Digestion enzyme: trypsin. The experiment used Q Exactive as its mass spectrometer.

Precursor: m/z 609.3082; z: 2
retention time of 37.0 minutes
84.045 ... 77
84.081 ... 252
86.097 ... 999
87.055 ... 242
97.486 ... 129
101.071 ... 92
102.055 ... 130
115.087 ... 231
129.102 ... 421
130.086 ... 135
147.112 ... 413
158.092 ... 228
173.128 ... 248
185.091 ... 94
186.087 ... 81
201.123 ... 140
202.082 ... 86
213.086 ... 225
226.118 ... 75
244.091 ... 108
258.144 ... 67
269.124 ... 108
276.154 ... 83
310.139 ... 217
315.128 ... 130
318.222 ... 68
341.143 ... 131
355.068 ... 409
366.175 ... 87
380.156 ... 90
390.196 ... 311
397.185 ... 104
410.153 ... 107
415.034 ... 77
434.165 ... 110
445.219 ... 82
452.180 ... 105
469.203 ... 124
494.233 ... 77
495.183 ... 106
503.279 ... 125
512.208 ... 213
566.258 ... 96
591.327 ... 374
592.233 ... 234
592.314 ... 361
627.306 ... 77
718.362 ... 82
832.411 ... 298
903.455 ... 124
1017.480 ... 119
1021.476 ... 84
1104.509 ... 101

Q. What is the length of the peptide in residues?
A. Length: 11 residues.

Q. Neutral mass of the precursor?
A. First m/z − 1.00728, then × 2: 1216.602 Da.

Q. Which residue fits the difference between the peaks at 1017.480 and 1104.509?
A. Delta = 87.029; match: serine (S) (residue mass 87.032).

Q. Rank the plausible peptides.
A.
#1 LSNANNTLNEK: 99%

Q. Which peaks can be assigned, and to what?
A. y1 147.11, y2 276.15, y3 390.20, y4 503.28, y6 718.36, y7 832.41, y8 903.46, y9 1017.48, y10 1104.51, b2 201.12, y1-H2O 129.10, y1-NH3 130.09, y2-H2O 258.14, a2 173.13, immonium E-H2O 84.05, immonium K-NH3 84.08, immonium L/I 86.10, immonium N 87.06, immonium E 102.06

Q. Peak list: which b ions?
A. b2.

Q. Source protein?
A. RING finger protein ETP1 (ETP1, P38748), residues 93 to 103.

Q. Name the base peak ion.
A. It is immonium L/I at m/z 86.097: the immonium ion of leucine or isoleucine.